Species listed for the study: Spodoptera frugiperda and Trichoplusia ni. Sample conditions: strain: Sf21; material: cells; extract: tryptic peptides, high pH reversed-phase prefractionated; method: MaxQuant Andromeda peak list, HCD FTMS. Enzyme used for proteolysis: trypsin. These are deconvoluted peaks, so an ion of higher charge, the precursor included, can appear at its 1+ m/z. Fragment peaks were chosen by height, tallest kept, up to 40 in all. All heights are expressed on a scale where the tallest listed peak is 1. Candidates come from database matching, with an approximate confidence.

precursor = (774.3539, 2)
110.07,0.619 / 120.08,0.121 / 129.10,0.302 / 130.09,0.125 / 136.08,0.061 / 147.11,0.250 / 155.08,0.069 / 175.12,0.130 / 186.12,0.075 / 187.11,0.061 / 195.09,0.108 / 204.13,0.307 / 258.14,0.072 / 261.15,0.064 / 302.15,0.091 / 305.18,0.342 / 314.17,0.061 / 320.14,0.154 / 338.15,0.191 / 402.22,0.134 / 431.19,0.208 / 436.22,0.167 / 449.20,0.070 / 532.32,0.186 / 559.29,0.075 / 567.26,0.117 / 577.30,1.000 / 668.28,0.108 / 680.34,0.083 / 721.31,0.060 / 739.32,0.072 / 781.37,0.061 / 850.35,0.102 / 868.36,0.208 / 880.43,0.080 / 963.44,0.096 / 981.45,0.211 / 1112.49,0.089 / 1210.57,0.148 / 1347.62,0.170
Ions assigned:
| m/z | ion |
|---|---|
| 147.11 | y1 |
| 204.13 | y2 |
| 305.18 | y3 |
| 436.22 | y4 |
| 567.26 | y5 |
| 680.34 | y6 |
| 880.43 | y8 |
| 1210.57 | y11 |
| 1347.62 | y12 |
| 338.15 | b3 |
| 668.28 | b6 |
| 739.32 | b7 |
| 868.36 | b8 |
| 981.45 | b9 |
| 1112.49 | b10 |
| 129.10 | y1-H2O |
| 130.09 | y1-NH3 |
| 186.12 | y2-H2O |
| 187.11 | y2-NH3 |
| 320.14 | b3-H2O |
| 721.31 | b7-H2O |
| 850.35 | b8-H2O |
| 963.44 | b9-H2O |
| 195.09 | internal HG |
| 314.17 | internal LAE |
| 110.07 | imm(H) |
Proposed peptides:
1) EAHGC[+57.0215]LAELMMTGK	0.99
Elemental formula: C63H106N18O21S3
Cleavages seen: 10 of 13
Order not shown by the fragments: E1-A2, G4-L6